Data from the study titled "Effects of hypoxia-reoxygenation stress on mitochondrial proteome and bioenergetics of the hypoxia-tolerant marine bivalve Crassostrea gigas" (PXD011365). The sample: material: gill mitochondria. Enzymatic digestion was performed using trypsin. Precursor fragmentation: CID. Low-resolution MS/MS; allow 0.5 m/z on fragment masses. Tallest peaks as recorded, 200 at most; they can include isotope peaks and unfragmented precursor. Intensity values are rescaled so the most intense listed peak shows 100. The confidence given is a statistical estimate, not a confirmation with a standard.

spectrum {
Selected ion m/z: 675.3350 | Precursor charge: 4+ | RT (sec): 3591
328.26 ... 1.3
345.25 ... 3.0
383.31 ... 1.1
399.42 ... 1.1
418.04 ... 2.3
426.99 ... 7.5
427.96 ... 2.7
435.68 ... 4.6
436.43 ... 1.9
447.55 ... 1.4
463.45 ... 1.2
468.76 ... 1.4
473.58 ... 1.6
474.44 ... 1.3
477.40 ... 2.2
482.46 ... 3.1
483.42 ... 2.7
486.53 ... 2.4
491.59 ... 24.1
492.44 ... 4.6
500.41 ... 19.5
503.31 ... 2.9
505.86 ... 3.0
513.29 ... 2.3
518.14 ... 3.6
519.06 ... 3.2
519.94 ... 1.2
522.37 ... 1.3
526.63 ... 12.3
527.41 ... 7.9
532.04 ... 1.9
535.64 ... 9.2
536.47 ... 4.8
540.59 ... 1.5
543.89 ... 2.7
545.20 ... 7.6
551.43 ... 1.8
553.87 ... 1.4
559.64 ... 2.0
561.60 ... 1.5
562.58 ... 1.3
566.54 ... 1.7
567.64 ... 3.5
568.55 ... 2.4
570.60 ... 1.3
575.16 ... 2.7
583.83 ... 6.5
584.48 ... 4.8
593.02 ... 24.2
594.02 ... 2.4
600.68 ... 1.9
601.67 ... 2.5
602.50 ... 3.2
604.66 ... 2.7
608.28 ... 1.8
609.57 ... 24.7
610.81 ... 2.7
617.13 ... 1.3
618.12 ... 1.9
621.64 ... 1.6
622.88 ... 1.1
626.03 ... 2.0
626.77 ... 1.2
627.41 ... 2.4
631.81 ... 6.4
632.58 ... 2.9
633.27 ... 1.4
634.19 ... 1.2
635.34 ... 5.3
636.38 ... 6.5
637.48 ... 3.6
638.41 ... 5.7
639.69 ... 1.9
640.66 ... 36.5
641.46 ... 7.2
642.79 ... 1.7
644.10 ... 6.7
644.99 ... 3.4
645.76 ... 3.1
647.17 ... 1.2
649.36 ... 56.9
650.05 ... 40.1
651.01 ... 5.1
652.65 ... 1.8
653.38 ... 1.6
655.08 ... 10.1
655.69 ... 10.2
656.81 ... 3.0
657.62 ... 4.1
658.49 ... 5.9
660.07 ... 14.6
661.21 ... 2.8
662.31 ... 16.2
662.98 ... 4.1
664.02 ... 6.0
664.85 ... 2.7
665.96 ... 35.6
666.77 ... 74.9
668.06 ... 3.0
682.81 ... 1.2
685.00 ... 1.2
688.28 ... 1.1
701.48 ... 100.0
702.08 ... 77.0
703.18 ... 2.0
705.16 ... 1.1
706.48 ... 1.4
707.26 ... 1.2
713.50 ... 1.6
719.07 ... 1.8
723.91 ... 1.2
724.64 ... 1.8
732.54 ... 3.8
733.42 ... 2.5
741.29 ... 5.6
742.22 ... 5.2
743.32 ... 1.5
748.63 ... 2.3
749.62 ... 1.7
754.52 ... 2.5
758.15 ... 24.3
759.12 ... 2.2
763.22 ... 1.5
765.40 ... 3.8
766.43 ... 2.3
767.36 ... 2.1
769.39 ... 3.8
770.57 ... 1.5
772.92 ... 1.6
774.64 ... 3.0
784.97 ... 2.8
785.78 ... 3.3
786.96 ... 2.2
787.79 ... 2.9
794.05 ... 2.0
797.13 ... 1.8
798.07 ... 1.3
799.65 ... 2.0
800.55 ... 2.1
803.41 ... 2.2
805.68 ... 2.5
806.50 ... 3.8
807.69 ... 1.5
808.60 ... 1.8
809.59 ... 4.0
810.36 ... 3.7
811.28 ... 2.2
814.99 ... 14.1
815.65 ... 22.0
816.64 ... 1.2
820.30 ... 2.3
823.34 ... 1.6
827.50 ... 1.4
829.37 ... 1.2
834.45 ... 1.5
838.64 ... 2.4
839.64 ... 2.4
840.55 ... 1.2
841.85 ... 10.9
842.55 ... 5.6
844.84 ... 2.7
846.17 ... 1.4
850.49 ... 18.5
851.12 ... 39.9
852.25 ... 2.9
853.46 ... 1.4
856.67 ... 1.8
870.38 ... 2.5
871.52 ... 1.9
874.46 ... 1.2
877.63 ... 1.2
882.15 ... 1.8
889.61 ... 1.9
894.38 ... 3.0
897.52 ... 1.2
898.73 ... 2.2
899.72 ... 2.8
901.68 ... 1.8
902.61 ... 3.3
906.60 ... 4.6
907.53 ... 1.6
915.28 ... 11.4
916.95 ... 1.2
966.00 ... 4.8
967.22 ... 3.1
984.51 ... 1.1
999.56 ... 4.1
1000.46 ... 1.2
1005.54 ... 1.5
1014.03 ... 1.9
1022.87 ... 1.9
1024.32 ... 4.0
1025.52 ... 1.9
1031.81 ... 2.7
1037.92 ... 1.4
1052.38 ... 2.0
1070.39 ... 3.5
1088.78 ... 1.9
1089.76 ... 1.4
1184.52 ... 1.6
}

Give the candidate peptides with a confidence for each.
* M[+15.9949]HQLENTEANIALEPLLM[+15.9949]AEKDR - very high, 99%

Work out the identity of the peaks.
b4 526.63, b10++ 593.02, y10++ 609.57, b11-H2O++ 640.66, b11++ 649.36, b5 655.69, b5 13C 656.81, y11++ 665.96, y12++ 701.48, y13++ 758.15, y14++ 814.99, y15-H2O++ 841.85, y16++ 915.28

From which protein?
NADH dehydrogenase [ubiquinone] 1 alpha subcomplex subunit 13 (A0A8W8IAL6), residues 61 to 83; the same sequence is also encoded elsewhere (other genes: 1).

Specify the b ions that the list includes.
b4, b5, b10 and b11.

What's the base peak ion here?
The ion y12++ accounts for m/z 701.48: the last 12 residues (ALEPLLMAEKDR), charge 2+.

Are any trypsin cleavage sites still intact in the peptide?
1; cleavage was missed after K21.